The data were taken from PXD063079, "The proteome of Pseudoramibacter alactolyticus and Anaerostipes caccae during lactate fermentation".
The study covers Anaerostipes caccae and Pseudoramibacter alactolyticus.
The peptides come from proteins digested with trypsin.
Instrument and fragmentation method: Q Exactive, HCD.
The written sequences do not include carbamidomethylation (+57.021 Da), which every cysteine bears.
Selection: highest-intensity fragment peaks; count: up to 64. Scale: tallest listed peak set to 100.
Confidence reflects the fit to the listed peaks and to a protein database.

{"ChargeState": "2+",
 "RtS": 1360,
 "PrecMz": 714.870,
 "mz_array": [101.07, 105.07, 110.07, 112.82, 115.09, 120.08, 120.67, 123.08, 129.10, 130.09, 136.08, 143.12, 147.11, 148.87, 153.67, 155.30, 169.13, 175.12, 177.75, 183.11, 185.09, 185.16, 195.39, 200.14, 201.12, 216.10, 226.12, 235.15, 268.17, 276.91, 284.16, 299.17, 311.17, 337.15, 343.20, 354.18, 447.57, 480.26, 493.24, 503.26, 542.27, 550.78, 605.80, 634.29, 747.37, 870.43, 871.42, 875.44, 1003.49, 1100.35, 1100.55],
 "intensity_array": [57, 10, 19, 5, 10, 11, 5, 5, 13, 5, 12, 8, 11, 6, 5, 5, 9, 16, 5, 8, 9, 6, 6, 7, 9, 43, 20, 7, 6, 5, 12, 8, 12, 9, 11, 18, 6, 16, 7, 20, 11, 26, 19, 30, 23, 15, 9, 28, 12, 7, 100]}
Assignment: LSQPQQIMAQER
Est. probability: 99%
Not ruled out: n/a
PTMs: none | Cleavages seen: 8 of 11 | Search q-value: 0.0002 | Protein: Peptide chain release factor 3 (prfC, B0MJJ9) | Precursor neutral mass: 1427.725 Da | Residues whose order the peaks leave open: L1-S2, A9-E11
Fragment assignments:
101.07 Imm-Q
175.12 y1
183.11 b2-18
201.12 b2
216.10 internal SQ
226.12 internal QP
311.17 b3-18
354.18 internal QPQ
493.24 y8-18^2
503.26 y4
542.27 y9-17^2
550.78 y9^2
605.80 y10-18^2
634.29 y5
747.37 y6
875.44 y7
1003.49 y8
1100.55 y9